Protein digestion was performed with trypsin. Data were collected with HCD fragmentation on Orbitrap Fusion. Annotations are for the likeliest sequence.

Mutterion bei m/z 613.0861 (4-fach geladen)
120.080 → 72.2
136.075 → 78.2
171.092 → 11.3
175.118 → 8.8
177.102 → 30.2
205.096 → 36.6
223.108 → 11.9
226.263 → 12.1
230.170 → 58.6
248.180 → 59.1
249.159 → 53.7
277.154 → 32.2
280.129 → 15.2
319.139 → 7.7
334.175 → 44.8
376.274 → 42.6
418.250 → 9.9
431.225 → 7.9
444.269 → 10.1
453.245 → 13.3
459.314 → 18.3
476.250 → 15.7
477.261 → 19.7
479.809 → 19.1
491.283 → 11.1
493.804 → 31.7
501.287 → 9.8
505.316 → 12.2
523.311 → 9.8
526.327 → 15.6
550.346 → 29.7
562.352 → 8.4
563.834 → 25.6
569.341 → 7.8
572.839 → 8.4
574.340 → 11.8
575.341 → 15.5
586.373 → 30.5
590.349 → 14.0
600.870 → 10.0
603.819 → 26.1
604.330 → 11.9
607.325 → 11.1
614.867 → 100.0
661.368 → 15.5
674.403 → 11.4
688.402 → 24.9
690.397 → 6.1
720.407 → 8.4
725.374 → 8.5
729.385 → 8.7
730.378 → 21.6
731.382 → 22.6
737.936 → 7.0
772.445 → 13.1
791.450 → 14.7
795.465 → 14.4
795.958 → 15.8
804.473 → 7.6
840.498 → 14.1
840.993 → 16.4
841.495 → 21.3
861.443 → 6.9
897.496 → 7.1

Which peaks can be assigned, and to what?
y(1)+ +K(tmt) 376.274; y(2)+ +M(ox) 523.311; y(4)+ +SD 725.374; b(4)++ 444.269; b(5)++ +V 493.804; b(6)++ +I 550.346; b(7)++ +E 614.867; b(8)++ +F 688.402; b(9)++ +V 737.936; y(2)-CH4SO+ 459.314; y(3)-CH4SO+ 574.340; y(4)-CH4SO+ 661.368; b(10)-H2O++ 772.445; b(12)-H2O++ 897.496; int. FVS 334.175; immonium F 120.080; immonium Y 136.075; cleaved tag 230.170

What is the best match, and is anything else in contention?
1) (tmt)-K(tmt)NEGVIEFVSYSDM(ox)K(tmt) [almost certain]